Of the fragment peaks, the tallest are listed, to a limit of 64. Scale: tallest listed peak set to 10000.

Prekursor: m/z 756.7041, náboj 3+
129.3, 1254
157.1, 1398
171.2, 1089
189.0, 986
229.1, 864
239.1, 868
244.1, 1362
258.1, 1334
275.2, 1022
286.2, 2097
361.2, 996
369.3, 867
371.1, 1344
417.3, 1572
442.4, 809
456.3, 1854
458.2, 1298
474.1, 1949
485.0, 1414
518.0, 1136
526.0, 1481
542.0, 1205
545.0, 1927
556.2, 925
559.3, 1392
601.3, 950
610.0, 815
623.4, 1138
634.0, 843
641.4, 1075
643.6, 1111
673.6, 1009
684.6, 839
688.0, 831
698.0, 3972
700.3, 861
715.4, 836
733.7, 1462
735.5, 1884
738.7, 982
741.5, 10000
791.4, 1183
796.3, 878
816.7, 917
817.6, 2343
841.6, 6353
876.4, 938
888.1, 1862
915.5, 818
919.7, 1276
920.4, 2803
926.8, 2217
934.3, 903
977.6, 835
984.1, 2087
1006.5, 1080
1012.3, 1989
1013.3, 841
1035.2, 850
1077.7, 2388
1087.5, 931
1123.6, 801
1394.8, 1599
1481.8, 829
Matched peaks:
  275.2 y2
  1006.5 y8
  1077.7 y9
  1394.8 y12
  698.0 y12++
  1481.8 y13
  741.5 y13++
  791.4 y14++
  841.6 y15++
  926.8 y17++
  984.1 y18++
  189.0 b2
  417.3 b4
  474.1 b5
  171.2 b2-H2O
  456.3 b5-H2O
Sequences that fit:
#1 MGIDGITVSPGYAYERAPDQK - confident, 99%
PTMs: none
Chemical formula: C99H154N26O33S
Monoisotopic mass: 2267.0892 Da
Intensity explained: 41%
Source protein: Adenosyl-hopene transferase HpnH (hpnH, A0A1S1P3Y7)
Measured neutral mass: 2267.090 Da

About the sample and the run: Taxon: Methylorubrum extorquens PA1. Experimental condition: strain: PA1; material: bacterial cells. Digestion protease: trypsin. How were the spectra acquired? On Orbitrap Fusion, using HCD. MS2 resolution: low (0.5 m/z tolerance).